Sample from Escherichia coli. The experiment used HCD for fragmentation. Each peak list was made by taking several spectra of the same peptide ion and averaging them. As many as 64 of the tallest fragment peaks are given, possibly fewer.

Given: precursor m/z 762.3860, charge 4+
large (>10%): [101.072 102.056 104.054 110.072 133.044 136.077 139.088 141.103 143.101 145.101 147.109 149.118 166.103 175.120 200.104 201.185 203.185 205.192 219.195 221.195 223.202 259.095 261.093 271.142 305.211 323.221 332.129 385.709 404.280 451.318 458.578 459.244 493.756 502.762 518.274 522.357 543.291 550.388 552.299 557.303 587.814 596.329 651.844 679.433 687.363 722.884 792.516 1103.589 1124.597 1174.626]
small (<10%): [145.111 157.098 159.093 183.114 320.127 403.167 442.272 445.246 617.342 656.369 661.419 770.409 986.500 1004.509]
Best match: (itraq8)-HDVNFSVAQAAMEAFGDC(cam)IEVK(itraq8) [0.99]
Modified residues: an iTRAQ 8-plex tag on the N-terminus, carbamidomethylation on C18 and an iTRAQ 8-plex tag on K22
Theoretical neutral mass: 3045.5150 Da
Explained intensity: 61%
Order not fixed by the main ion series: M12-F15, G16-C18
Assigned peaks:
m/z 101.07: immonium Q
m/z 102.06: immonium E
m/z 104.05: immonium M
m/z 110.07: immonium H
m/z 133.04: immonium C(cam)
m/z 200.10: int(AQ)
m/z 261.09: int(ME)
m/z 271.14: int(AQA)
m/z 305.21: tag ion
m/z 320.13: int(FGD)
m/z 332.13: int(AME)
m/z 385.71: b4++
m/z 403.17: int(C(cam)IE)
m/z 442.27: b1
m/z 451.32: y1
m/z 459.24: b5++
m/z 493.76: b6-H2O++
m/z 502.76: b6++
m/z 543.29: b7-H2O++
m/z 550.39: y2
m/z 552.30: b7++
m/z 557.30: b2
m/z 587.81: b8++
m/z 651.84: b9++
m/z 656.37: b3
m/z 661.42: y3-H2O
m/z 679.43: y3
m/z 687.36: b10++
m/z 722.88: b11++
m/z 770.41: b4
m/z 792.52: y4
m/z 986.50: b6-H2O
m/z 1004.51: b6
m/z 1103.59: b7
m/z 1124.60: y7
m/z 1174.63: b8